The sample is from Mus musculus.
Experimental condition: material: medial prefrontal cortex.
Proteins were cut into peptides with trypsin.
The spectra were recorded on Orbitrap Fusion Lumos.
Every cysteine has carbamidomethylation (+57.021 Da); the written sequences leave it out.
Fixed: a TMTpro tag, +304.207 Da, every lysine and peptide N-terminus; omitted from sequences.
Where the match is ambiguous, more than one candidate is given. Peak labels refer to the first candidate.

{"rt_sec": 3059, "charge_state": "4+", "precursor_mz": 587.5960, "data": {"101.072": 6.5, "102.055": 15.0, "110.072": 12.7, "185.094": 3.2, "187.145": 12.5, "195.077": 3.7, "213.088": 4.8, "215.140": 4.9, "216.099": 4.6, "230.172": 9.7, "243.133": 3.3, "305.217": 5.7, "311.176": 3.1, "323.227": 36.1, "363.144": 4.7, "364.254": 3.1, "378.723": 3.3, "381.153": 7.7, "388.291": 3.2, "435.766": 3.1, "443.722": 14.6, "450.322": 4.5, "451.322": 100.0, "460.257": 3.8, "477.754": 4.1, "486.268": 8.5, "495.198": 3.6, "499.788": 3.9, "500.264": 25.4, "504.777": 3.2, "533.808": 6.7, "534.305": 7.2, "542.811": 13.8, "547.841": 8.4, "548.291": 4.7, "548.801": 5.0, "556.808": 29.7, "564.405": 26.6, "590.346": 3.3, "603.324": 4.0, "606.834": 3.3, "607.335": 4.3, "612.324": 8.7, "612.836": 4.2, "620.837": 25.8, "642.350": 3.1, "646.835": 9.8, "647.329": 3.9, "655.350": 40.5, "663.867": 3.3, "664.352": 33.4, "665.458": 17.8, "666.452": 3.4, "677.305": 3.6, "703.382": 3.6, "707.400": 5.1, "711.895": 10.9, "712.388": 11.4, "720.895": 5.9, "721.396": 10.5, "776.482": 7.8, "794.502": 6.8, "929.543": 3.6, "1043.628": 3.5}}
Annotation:
451.32  y1+
564.41  y2+
665.46  y3+
794.50  y4+
443.72  b5++
500.26  b6++
556.81  b7++
620.84  b8++
664.35  b9++
720.90  b10++
776.48  y4-H2O+
612.32  b8-NH3++
655.35  b9-H2O++
711.90  b10-H2O++
712.39  b10-NH3++
187.15  int TL-CO
215.14  int TL
216.10  int QS
243.13  int LE
363.14  int EHN-H2O
381.15  int EHN
101.07  immonium Q
102.06  immonium E
110.07  immonium H
305.22  intact tag
ID: NEHNSILQSLLETLK - very high, 99%
Theoretical neutral mass: 2346.3404 Da
Share of listed intensity explained: 66%
Bond coverage: 10 of 14
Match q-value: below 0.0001
Protein match: Kinesin light chain 1 (Klc1, O88447)
Location: 40-54
Observed mass: 2346.355 Da